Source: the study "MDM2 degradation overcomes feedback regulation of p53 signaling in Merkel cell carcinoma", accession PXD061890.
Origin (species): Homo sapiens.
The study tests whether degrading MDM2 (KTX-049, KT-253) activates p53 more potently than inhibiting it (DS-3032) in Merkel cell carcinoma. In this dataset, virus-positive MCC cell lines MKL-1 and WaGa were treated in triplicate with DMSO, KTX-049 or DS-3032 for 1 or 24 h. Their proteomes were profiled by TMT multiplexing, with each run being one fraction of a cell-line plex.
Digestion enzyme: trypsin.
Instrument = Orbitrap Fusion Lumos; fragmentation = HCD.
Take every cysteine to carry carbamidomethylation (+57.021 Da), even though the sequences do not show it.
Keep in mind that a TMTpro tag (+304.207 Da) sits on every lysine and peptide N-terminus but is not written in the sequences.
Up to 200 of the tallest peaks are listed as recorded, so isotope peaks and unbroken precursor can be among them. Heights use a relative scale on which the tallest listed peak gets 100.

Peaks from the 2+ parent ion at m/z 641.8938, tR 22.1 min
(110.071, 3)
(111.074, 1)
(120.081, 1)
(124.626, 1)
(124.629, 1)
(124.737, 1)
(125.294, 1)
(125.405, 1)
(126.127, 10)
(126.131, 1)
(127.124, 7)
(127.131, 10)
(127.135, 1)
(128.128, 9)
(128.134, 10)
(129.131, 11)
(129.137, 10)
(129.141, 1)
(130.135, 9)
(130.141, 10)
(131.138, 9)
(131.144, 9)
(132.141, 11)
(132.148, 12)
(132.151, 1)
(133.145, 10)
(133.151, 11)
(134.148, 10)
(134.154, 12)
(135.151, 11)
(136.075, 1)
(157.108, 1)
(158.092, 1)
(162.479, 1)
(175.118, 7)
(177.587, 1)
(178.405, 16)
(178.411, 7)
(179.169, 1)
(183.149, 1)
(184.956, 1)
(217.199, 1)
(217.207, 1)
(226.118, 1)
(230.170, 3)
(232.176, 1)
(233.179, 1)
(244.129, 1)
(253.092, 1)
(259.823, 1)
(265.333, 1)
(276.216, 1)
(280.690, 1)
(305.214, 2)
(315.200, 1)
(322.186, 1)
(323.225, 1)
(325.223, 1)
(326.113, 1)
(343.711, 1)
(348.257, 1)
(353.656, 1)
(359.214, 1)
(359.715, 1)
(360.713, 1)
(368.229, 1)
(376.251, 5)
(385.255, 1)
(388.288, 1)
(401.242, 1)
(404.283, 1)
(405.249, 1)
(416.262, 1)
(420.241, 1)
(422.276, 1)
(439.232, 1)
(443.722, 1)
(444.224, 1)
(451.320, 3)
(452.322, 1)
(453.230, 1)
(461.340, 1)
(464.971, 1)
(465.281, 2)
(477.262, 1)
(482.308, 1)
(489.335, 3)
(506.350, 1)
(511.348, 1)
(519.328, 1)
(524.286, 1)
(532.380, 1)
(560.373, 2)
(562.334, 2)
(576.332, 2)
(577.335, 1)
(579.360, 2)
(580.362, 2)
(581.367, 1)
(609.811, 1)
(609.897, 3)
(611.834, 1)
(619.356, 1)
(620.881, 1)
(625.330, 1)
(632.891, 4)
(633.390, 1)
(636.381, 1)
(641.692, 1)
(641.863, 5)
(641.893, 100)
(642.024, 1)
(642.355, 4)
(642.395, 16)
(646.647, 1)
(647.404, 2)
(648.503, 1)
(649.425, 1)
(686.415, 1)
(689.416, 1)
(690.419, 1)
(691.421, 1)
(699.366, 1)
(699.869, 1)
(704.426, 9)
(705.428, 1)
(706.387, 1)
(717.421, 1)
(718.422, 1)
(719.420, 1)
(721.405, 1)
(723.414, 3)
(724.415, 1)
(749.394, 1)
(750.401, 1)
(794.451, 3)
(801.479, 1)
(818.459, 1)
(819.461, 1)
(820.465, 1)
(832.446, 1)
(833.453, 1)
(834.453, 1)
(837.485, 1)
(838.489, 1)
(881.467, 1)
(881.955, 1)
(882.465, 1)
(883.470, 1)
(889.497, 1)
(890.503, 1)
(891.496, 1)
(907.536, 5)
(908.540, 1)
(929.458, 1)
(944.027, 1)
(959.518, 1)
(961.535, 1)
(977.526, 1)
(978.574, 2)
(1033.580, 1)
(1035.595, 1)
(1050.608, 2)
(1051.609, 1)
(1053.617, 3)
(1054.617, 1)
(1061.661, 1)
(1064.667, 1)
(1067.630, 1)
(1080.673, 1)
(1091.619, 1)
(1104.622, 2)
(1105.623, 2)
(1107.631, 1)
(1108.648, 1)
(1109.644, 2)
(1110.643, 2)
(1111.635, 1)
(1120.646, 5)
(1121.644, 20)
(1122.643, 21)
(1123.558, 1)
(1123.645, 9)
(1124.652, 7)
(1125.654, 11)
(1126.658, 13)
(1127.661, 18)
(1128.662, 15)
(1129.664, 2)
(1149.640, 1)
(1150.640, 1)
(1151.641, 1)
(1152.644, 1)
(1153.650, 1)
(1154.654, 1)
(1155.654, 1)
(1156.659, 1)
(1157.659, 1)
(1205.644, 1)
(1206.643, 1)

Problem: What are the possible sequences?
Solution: ALASGPPPLR, 0.99

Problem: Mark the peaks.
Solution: 175.12 = y1 +R; 385.26 = y3 +PL; 482.31 = y4 +P; 579.36 = y5 +P; 636.38 = y6 +G; 723.41 = y7 +S; 794.45 = y8 +A; 907.54 = y9 +L; 376.25 = b1 +A; 489.34 = b2 +L; 560.37 = b3 +A; 647.40 = b4 +S; 704.43 = b5 +G; 801.48 = b6 +P; 157.11 = y1-18; 158.09 = y1-17; 368.23 = y3-17; 465.28 = y4-17; 562.33 = y5-17; 619.36 = y6-17; 706.39 = y7-17; 890.50 = y9-17; 686.42 = b5-18; 348.26 = a1; 461.34 = a2; 532.38 = a3; 632.89 = precursor-18^2; 641.89 = precursor^2; 405.25 = internal PPPL; 305.21 = intact tag; 126.13 = reporter ion; 126.13 = reporter ion; 127.12 = reporter ion; 127.13 = reporter ion; 127.14 = reporter ion; 128.13 = reporter ion; 128.13 = reporter ion; 129.13 = reporter ion; 129.14 = reporter ion; 129.14 = reporter ion; 130.14 = reporter ion; 130.14 = reporter ion; 131.14 = reporter ion; 131.14 = reporter ion; 132.14 = reporter ion; 132.15 = reporter ion; 132.15 = reporter ion; 133.15 = reporter ion; 133.15 = reporter ion; 134.15 = reporter ion; 134.15 = reporter ion; 135.15 = reporter ion; 580.36 = y5 M+1; 581.37 = y5 M+2; 633.39 = precursor-18^2 M+1; 642.40 = precursor^2 M+1; 705.43 = b5 M+1; 724.42 = y7 M+1; 908.54 = y9 M+1

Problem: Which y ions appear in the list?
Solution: y1, y3, y4, y5, y6, y7, y8 and y9.

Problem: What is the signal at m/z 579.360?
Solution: The ion y5 accounts for m/z 579.360: the last 5 residues (PPPLR), charge 1+.

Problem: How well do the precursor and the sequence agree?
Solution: Since the calculated m/z is 641.8938, the error works out to +0.1 ppm.